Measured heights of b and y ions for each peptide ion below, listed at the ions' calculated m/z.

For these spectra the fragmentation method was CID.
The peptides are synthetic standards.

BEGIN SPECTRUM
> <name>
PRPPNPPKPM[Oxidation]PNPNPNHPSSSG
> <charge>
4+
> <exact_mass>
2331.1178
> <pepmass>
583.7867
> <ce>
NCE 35
m/z|relative abundance|Annotation
224.637|2|b_4++
250.103|4|y_3
254.161|25|b_2
281.658|24|b_5++
286.127|2|y_6++
330.185|28|b_6++
337.135|6|y_4
343.149|12|y_7++
351.214|6|b_3
376.871|16|b_10+++
391.675|59|y_8++
409.222|7|b_11+++
434.188|46|y_5
442.759|101|b_8++
447.236|618|b_12+++
448.696|36|y_9++
479.587|71|b_13+++
491.285|54|b_9++
497.223|773|y_10++
526.244|79|y_15+++
554.244|78|y_11++
558.595|137|y_16+++
562.310|218|b_5
564.803|210|b_10++
571.247|130|y_6
590.946|7|y_17+++
602.771|22|y_12++
613.329|13|b_11++
633.653|73|b_17+++
659.362|24|b_6
666.004|13|b_18+++
670.351|999|b_12++
676.288|17|y_13++
685.290|24|y_7
693.662|7|y_20+++
695.015|61|b_19+++
718.877|25|b_13++
724.025|66|b_20+++
745.696|65|y_21+++
753.036|68|b_21+++
756.415|26|b_7
775.898|149|b_14++
782.343|458|y_8
788.862|84|y_15++
824.425|15|b_15++
837.389|38|y_16++
881.446|6|b_16++
884.510|8|b_8
896.386|55|y_9
981.563|7|b_9
991.463|2|y_19++
993.438|171|y_10
998.502|10|b_18++
1085.534|1|b_20++
1351.570|1|y_13
END SPECTRUM

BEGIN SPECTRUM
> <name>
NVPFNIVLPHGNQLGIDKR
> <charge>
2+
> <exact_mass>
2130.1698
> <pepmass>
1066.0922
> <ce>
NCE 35
m/z|relative abundance|Annotation
303.214|53|y_2
311.171|2|b_3
418.241|15|y_3
458.240|6|b_4
531.325|5|y_4
566.319|2|b_10++
569.310|17|y_10++
572.283|30|b_5
588.346|43|y_5
617.836|10|y_11++
674.378|14|y_12++
685.367|82|b_6
701.430|27|y_6
723.912|12|y_13++
772.423|3|b_14++
780.454|23|y_14++
784.435|76|b_7
829.489|23|y_7
837.476|38|y_15++
857.475|2|b_16++
897.519|144|b_8
911.010|3|y_16++
943.532|27|y_8
959.536|999|y_17++
979.036|7|b_18++
994.572|9|b_9
1000.553|118|y_9
1009.071|44|y_18++
1131.631|39|b_10
1137.612|39|y_10
1188.652|11|b_11
1234.665|939|y_11
1302.695|13|b_12
1347.749|274|y_12
1430.754|23|b_13
1446.818|178|y_13
1543.838|22|b_14
1559.902|28|y_14
1600.859|8|b_15
1673.945|12|y_15
1713.943|23|b_16
1821.013|6|y_16
1828.970|173|b_17
1918.066|16|y_17
1957.065|32|b_18
END SPECTRUM

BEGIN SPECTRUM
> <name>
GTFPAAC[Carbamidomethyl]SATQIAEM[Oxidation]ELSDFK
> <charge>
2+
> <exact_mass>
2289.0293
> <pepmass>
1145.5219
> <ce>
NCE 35
m/z|relative abundance|Annotation
403.198|5|b_4
409.208|77|y_3
474.235|24|b_5
496.240|218|y_4
545.272|75|b_6
609.324|117|y_5
705.302|63|b_7
714.340|8|y_12++
738.367|142|y_6
792.334|58|b_8
793.374|17|y_14++
863.372|81|b_9
885.402|230|y_7
964.419|82|b_10
1014.445|400|y_8
1066.487|759|y_19++
1085.482|999|y_9
1092.478|202|b_11
1198.566|595|y_10
1205.562|225|b_12
1276.599|131|b_13
1326.625|275|y_11
1405.642|114|b_14
1427.672|507|y_12
1498.709|199|y_13
1552.677|47|b_15
1585.741|336|y_14
1681.720|62|b_16
1745.772|364|y_15
1794.804|152|b_17
1816.809|166|y_16
1881.836|44|b_18
1887.846|57|y_17
1984.899|24|y_18
1996.863|137|b_19
END SPECTRUM

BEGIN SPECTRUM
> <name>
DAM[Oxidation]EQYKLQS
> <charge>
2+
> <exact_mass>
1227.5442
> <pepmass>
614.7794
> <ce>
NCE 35
m/z|relative abundance|Annotation
187.071|1|b_2
234.108|31|y_2
334.107|26|b_3
347.193|28|y_3
441.687|11|b_7++
448.230|1|y_7++
463.149|36|b_4
475.287|89|y_4
498.229|131|b_8++
521.747|73|y_8++
557.266|15|y_9++
562.258|999|b_9++
591.208|68|b_5
638.351|88|y_5
754.271|176|b_6
766.409|33|y_6
882.366|108|b_7
895.452|44|y_7
995.450|256|b_8
1042.487|3|y_8
1113.525|1|y_9
1123.509|8|b_9
END SPECTRUM

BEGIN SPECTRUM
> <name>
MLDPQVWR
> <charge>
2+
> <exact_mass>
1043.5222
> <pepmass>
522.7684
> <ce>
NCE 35
m/z|relative abundance|Annotation
175.119|25|y_1
245.132|281|b_2
294.666|6|y_4++
343.193|85|y_5++
360.159|458|b_3
361.198|179|y_2
400.706|193|y_6++
457.212|24|b_4
457.248|24|y_7++
460.267|43|y_3
585.270|22|b_5
588.325|19|y_4
684.339|121|b_6
685.378|896|y_5
800.405|999|y_6
870.418|54|b_7
913.489|196|y_7
END SPECTRUM

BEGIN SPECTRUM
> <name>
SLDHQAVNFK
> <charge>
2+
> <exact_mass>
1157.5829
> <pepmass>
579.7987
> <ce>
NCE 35
m/z|relative abundance|Annotation
201.123|55|b_2
289.668|1|y_5++
291.138|1|b_5++
294.181|245|y_2
316.150|45|b_3
376.190|85|b_7++
408.224|494|y_3
422.227|978|y_7++
433.212|44|b_8++
453.209|243|b_4
479.741|999|y_8++
507.293|284|y_4
536.283|185|y_9++
652.305|270|b_6
706.388|504|y_6
751.373|512|b_7
843.447|262|y_7
865.416|375|b_8
958.474|324|y_8
1012.485|324|b_9
1071.558|2|y_9
END SPECTRUM

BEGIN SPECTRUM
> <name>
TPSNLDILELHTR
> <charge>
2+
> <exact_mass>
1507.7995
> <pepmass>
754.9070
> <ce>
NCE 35
m/z|relative abundance|Annotation
276.167|74|y_2
286.140|14|b_3
400.183|127|b_4
413.226|302|y_3
441.264|14|y_7++
513.267|147|b_5
526.310|481|y_4
555.319|57|y_9++
612.341|85|y_10++
617.327|53|b_11++
628.294|398|b_6
655.352|999|y_5
655.857|999|y_11++
704.383|348|y_12++
741.378|122|b_7
768.436|806|y_6
854.462|119|b_8
881.520|638|y_7
983.504|135|b_9
996.547|978|y_8
1096.589|95|b_10
1109.631|236|y_9
1223.674|165|y_10
1233.647|152|b_11
1310.706|137|y_11
1334.695|119|b_12
END SPECTRUM